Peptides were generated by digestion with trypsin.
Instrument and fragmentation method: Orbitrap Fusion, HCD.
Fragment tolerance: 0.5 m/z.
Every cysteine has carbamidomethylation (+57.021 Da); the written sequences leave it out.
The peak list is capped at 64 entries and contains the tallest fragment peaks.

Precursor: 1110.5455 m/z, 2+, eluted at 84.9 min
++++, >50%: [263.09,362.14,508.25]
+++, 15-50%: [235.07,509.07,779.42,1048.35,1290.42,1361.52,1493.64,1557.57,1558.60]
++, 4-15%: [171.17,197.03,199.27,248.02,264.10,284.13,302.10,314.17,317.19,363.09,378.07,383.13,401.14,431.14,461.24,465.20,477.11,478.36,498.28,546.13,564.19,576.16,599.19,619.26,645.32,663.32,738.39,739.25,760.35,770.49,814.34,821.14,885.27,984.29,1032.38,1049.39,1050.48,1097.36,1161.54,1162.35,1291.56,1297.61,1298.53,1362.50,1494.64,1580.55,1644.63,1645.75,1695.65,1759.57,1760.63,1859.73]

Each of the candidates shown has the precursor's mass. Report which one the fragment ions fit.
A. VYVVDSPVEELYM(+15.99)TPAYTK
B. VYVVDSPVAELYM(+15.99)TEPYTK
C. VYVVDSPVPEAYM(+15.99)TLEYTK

Choice B (VYVVDSPVAELYM(+15.99)TEPYTK). The matched b and y ions number 12 for A, 19 for B and 12 for C.

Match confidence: 0.99
Peak annotations: 235.07 (a2) | 248.02 (y2) | 263.09 (b2) | 362.14 (b3) | 363.09 (b3 13C) | 461.24 (b4) | 508.25 (y4) | 509.07 (y4 13C) | 576.16 (b5) | 619.26 (y5-H2O) | 645.32 (b6-H2O) | 663.32 (b6) | 738.39 (y6) | 739.25 (y6 13C) | 760.35 (b7) | 770.49 (y13-H2O²⁺) | 779.42 (y13²⁺) | 885.27 (y7) | 1048.35 (y8) | 1049.39 (y8 13C) | 1161.54 (y9) | 1162.35 (y9 13C) | 1290.42 (y10) | 1291.56 (y10 13C) | 1361.52 (y11) | 1362.50 (y11 13C) | 1557.57 (y13) | 1558.60 (y13 13C) | 1644.63 (y14) | 1645.75 (y14 13C) | 1695.65 (b15-NH3) | 1759.57 (y15) | 1760.63 (y15 13C)